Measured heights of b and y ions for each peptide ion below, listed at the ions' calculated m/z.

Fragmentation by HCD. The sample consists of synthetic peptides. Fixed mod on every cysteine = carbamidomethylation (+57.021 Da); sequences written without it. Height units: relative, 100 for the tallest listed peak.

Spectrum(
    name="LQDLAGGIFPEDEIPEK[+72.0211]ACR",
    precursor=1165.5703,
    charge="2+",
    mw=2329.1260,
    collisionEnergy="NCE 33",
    x=np.array([175.119,242.150,357.177,470.261]),
    h=np.array([41,29,100,27]),
    label=["y_1","b_2","b_3","b_4"]
)

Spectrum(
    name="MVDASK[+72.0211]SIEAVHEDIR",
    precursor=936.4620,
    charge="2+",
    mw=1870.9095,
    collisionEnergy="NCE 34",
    x=np.array([175.119,231.116,288.203,346.143,403.230,417.180,504.212,532.273,669.331,704.328,728.376,768.400,839.437,904.444,968.480,1081.564,1104.524,1168.596,1368.712,1455.744,1526.781,1584.721,1641.808]),
    h=np.array([55,10,100,36,10,9,5,11,41,12,5,23,32,16,48,26,4,73,23,25,7,5,9]),
    label=["y_1","b_2","y_2","b_3","y_3","b_4","b_5","y_4","y_5","b_6","y_12^2","y_6","y_7","b_8","y_8","y_9","b_10","y_10","y_11","y_12","y_13","b_14","y_14"]
)

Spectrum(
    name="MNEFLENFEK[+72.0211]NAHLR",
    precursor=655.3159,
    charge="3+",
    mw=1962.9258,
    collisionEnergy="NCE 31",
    x=np.array([175.119,246.091,288.203,305.675,375.133,405.733,425.262,496.299,522.202,543.788,600.810,610.342,665.331,721.873,770.343,795.407,810.458,859.928,878.371,895.414,916.950,939.501,1025.440,1086.569,1154.482,1200.612,1329.655,1354.598,1442.739,1589.807]),
    h=np.array([100,39,24,2,33,5,20,16,3,6,17,28,19,15,1,13,22,1,1,1,3,24,1,17,1,18,8,1,3,1]),
    label=["y_1","b_2","y_2","y_5^2","b_3","y_6^2","y_3","y_4","b_4","y_8^2","y_9^2","y_5","y_10^2","y_11^2","b_12^2","y_12^2","y_6","y_13^2","b_7","b_14^2","y_14^2","y_7","b_8","y_8","b_9","y_9","y_10","b_10","y_11","y_12"]
)